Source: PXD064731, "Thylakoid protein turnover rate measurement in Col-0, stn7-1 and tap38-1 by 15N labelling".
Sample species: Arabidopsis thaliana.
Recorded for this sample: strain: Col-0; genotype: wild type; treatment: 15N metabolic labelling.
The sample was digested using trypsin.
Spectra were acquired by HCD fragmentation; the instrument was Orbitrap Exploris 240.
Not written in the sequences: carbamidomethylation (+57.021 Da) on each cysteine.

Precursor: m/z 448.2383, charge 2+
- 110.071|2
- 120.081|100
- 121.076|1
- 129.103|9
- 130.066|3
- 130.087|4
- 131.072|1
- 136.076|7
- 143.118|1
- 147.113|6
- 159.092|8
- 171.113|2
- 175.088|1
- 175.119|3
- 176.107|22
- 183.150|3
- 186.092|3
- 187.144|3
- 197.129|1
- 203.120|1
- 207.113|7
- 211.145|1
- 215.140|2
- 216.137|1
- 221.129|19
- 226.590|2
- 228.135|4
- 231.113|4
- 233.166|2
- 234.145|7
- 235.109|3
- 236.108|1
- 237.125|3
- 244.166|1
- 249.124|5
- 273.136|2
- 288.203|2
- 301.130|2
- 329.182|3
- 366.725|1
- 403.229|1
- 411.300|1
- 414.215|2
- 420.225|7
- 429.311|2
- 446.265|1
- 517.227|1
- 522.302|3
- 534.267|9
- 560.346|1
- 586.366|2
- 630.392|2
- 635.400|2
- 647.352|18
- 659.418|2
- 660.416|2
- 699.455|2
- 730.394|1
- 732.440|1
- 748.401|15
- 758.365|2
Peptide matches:
#1 FTLNWSK | 99%
PTMs: none; Formula: C43H62N10O11; Error: +2.3 ppm; Bond coverage: 6 of 6; Residues whose order the peaks leave open: none
Fragment matches: 147.113 = y1, 234.145 = y2, 420.225 = y3, 534.267 = y4, 647.352 = y5, 748.401 = y6, 249.124 = b2, 129.103 = y1-H2O, 130.087 = y1-NH3, 216.137 = y2-H2O, 730.394 = y6-H2O, 231.113 = b2-H2O, 221.129 = a2, 187.144 = TL-CO internal, 197.129 = TL-H2O internal, 215.140 = TL internal, 228.135 = LN internal, 273.136 = NW-CO internal, 301.130 = NW internal, 329.182 = TLN internal, 414.215 = LNW internal, 120.081 = F immonium, 159.092 = W immonium